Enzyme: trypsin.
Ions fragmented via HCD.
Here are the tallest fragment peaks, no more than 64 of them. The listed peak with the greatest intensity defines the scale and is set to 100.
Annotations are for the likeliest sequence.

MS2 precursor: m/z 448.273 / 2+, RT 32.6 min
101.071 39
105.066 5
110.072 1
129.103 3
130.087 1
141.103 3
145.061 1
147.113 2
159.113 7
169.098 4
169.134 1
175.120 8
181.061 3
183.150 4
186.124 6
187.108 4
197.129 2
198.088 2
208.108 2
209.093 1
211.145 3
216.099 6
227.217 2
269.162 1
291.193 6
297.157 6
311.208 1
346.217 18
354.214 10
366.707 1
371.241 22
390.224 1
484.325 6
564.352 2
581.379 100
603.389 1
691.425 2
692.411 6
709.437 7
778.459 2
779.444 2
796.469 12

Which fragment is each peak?
imm. Q: 101.071
a2: 159.113
b2-H2O: 169.098
int PV-CO: 169.134
y1: 175.120
int PL-CO: 183.150
b2: 187.108
int PV: 197.129
int SQ-H2O: 198.088
int PL: 211.145
int SQ: 216.099
y5++: 291.193
b3-H2O: 297.157
y3-NH3: 354.214
y3: 371.241
y7-NH3++: 390.224
y4: 484.325
y5-NH3: 564.352
y5: 581.379
y6-NH3: 692.411
y6: 709.437
y7-H2O: 778.459
y7-NH3: 779.444
y7: 796.469

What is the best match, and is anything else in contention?
VSQPLPVR [firm]

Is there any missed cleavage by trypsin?
Missed cleavages: none.

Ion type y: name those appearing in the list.
y1, y3, y4, y5, y6 and y7.

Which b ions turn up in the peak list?
b2.

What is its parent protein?
Zona pellucida sperm-binding protein 4 (si:zfos-1505d6.3, F1QNI8), residues 62 to 69; it is shared, with other genes numbering 5.